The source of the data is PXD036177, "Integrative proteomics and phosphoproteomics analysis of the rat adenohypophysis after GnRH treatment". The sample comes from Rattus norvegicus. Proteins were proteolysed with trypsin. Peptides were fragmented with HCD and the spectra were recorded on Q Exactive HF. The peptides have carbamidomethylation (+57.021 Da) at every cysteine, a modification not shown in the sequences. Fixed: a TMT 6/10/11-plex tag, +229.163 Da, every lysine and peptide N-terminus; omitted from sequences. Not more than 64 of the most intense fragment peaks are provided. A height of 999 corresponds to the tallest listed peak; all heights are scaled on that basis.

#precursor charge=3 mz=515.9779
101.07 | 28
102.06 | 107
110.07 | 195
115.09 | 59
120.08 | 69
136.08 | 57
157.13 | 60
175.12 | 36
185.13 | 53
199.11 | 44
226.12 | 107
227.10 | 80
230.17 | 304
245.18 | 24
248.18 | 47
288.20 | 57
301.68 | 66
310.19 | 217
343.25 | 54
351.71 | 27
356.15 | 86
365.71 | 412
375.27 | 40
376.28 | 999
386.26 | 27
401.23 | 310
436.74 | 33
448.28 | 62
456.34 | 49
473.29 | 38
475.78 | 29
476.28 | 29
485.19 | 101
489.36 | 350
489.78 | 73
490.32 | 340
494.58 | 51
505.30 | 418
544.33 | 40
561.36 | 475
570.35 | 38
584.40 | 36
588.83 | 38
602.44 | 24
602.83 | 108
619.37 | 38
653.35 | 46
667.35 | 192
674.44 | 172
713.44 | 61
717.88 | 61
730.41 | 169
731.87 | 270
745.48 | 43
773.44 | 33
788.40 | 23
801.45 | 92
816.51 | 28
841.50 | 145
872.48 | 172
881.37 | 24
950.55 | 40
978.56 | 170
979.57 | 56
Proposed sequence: FAGPQAALANK
Certainty: 0.99
Modified residues: only the fixed ones
Calculated monoisotopic mass: 1544.9081 Da
Matched intensity: 47%
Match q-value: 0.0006
From protein: Eukaryotic translation initiation factor 2A (Eif2a, A0A8I6GH40)
Organism: Rattus norvegicus
Precursor neutral mass: 1544.912 Da
Order taken from the database: F1-A2, P4-Q5
Identified fragments: 101.07 is immonium Q, 120.08 is immonium F, 157.13 is AL-CO internal, 185.13 is AL internal, 226.12 is PQ internal, 230.17 is tag ion, 376.28 is y1, 448.28 is b2, 473.29 is y2-NH3, 490.32 is y2, 505.30 is b3, 544.33 is y3-NH3, 561.36 is y3, 674.44 is y4, 730.41 is b5, 745.48 is y5, 801.45 is b6, 816.51 is y6, 872.48 is b7